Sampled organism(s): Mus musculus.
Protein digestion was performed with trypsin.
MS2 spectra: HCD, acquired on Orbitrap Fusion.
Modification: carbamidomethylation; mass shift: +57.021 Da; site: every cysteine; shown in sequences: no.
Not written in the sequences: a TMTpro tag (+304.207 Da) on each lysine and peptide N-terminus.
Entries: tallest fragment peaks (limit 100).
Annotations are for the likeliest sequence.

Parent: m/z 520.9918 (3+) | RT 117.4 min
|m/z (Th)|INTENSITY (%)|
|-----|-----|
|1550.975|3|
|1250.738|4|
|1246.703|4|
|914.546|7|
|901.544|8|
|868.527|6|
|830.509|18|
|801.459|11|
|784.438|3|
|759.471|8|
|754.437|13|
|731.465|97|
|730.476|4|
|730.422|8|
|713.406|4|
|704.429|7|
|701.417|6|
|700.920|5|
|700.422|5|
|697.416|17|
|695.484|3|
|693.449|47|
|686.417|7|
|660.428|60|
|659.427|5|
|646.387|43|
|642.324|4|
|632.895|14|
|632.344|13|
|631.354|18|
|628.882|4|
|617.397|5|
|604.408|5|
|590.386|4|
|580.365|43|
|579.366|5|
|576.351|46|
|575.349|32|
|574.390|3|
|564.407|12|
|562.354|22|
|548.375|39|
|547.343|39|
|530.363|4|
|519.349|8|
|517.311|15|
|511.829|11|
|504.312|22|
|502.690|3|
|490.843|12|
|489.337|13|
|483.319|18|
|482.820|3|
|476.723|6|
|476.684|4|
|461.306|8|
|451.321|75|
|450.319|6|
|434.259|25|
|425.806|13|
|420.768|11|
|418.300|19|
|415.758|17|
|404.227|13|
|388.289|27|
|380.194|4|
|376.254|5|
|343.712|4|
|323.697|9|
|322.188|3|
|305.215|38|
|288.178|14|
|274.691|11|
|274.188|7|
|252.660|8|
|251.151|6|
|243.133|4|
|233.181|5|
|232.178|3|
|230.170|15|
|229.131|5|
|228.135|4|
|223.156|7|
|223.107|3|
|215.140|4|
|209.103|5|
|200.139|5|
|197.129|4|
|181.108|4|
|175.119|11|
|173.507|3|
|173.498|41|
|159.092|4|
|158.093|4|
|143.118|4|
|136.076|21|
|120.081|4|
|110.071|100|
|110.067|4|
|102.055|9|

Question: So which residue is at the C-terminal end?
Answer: K, lysine.

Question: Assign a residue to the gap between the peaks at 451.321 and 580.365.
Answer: The observed gap, 129.044, agrees with the residue mass of glutamate (E), 129.043.

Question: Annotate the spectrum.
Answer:
110.071	H immonium
731.465	b4
451.321	y1
660.428	b3
693.449	y3
580.365	y2
547.343	b2
305.215	intact tag
434.259	b1
562.354	y2-H2O
830.509	y4
415.758	y4^2
102.055	E immonium
519.349	a2
901.544	y5
868.527	b5
380.194	HLE internal
322.188	LAH internal

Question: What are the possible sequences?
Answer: ELLAHLEK
How sure: 0.99
Probable co-eluting peptide: AQAALAVNISAAR (3+, m/z 520.65): y1 175.119, y4 404.227, b2 504.312, y5 517.311, b3 575.349, y6 631.354, b4 646.387, y7 730.422, b5 759.471, y8 801.459, y9 914.546